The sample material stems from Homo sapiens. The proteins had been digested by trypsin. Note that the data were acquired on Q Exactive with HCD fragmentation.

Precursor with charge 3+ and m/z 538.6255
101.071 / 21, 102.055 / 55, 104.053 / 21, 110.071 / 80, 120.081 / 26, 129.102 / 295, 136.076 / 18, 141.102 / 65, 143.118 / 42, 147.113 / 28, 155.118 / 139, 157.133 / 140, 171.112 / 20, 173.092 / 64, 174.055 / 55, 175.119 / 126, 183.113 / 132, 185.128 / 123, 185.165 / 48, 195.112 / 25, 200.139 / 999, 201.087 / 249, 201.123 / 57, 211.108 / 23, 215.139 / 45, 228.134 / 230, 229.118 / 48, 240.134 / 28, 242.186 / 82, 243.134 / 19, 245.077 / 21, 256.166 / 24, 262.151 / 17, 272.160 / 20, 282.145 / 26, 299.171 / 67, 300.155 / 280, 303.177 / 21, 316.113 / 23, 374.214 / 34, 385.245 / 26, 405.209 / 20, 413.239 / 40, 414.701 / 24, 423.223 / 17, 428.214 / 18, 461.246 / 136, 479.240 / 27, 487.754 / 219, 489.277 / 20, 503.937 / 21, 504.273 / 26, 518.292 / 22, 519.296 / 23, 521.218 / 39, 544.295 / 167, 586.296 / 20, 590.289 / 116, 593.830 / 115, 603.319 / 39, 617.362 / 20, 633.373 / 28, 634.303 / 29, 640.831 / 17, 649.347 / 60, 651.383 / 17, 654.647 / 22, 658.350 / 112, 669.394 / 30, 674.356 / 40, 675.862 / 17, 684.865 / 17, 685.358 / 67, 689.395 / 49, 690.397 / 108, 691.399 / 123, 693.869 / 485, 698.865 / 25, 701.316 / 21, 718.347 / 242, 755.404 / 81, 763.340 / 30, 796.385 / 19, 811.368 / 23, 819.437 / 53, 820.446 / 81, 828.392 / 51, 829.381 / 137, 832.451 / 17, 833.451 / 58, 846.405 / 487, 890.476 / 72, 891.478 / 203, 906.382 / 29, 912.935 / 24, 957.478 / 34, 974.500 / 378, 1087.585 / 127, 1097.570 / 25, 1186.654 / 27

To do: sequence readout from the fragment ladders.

The precursor ion (m/z 538.6255, charge 3+) has a neutral mass of 1612.855 Da.

y ladder, starting at 19.018 for water plus a proton, read from the C-terminus:
y1 175.119: +156.101 = R
y2 303.177: +128.058 = Q
y3 374.214: +71.037 = A
y4 461.246: +87.032 = S
y5 590.289: +129.043 = E
y6 718.347: +128.058 = Q
y7 846.405: +128.058 = Q
y8 974.500: +128.095 = K
y9 1087.585: +113.085 = L/I
y10 1186.654: +99.069 = V
Beyond the last y ion, up to the whole peptide (MH+): 427.21 = residues not identified by this step

The b-ion series, read from the N-terminus, with a start of 1.007 (one proton):
b2 228.134: +227.127 = tentatively A + R, or L/I + N, or Q + V, order unknown
b3 299.171: +71.037 = A
b4 428.214: +129.043 = E

Partial sequence: {227.127}AEVLKQQESAQR. I and L are not distinguished.

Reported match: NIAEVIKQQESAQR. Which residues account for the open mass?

The gap of 227.127 is NI, calculated 227.127.
Calculated mass 1612.853 Da; observed 1612.855 Da.

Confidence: secure
Explained peaks: a2 at 200.139, y7 at 846.405, y12 2+ at 693.869, y8 at 974.500, internal AEV at 300.155, internal AE at 201.087, y6 at 718.347, b2 at 228.134, y8 2+ at 487.754, y9 2+ at 544.295, internal IA-CO at 157.133, y7-NH3 at 829.381, y4 at 461.246, y9 at 1087.585, y1 at 175.119, internal IA at 185.128, y5 at 590.289, y10 2+ at 593.830, y11 2+ at 658.350, internal IK at 242.186, b3 at 299.171, y12-NH3 2+ at 685.358, internal AE-CO at 173.092, y11-H2O 2+ at 649.347, internal EV-CO at 201.123, Imm-E at 102.055, y7-H2O at 828.392, internal EV at 229.118, internal IAEV at 413.239, y8-NH3 at 957.478, y3 at 374.214, y8-NH3 2+ at 479.240, y10 at 1186.654, b3-NH3 at 282.145, y7-H2O 2+ at 414.701, b2-NH3 at 211.108, Imm-Q at 101.071, y6-NH3 at 701.316, y2 at 303.177, b4 at 428.214, y12-H2O 2+ at 684.865